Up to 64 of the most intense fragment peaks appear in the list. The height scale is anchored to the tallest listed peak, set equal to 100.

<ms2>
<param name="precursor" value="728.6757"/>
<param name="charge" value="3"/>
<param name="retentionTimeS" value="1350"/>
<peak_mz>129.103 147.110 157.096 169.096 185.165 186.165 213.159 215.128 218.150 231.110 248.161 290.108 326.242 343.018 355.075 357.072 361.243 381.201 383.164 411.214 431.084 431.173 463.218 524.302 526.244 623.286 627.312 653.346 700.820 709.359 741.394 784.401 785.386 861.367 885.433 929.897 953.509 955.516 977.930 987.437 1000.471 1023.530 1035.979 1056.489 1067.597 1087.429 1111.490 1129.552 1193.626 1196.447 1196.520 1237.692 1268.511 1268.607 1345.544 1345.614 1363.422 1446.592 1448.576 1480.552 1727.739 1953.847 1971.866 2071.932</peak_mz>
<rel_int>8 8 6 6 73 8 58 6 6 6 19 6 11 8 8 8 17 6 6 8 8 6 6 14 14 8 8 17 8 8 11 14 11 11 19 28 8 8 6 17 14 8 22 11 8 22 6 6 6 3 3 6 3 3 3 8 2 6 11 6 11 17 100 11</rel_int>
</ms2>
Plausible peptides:
1) IVLMGHSTGC[+57.0215]QDTMEYLTK - high
Monoisotopic mass: 2183.0061 Da | Mass error: -0.4 ppm | Bonds covered: 12 of 18 | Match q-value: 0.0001
Fragment annotation:
y1-H2O: 129.103
a2: 185.165
b2: 213.159
y2: 248.161
b3: 326.242
y3: 361.243
b8-H2O^2: 411.214
y4: 524.302
y5: 653.346
b13^2: 700.820
y6: 784.401
y7: 885.433
y16^2: 929.897
y17-NH3^2: 977.930
y8: 1000.471
y18^2: 1035.979
b10: 1056.489
y9-NH3: 1111.490
y15: 1727.739
y17-H2O: 1953.847
y17: 1971.866

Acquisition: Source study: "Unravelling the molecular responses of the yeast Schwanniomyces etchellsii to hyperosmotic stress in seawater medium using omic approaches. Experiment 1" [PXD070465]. The sample: organism: Schwanniomyces etchellsii; strain: CECT 11406; material: yeast cells. Digested with trypsin. Instrument: TripleTOF 6600+.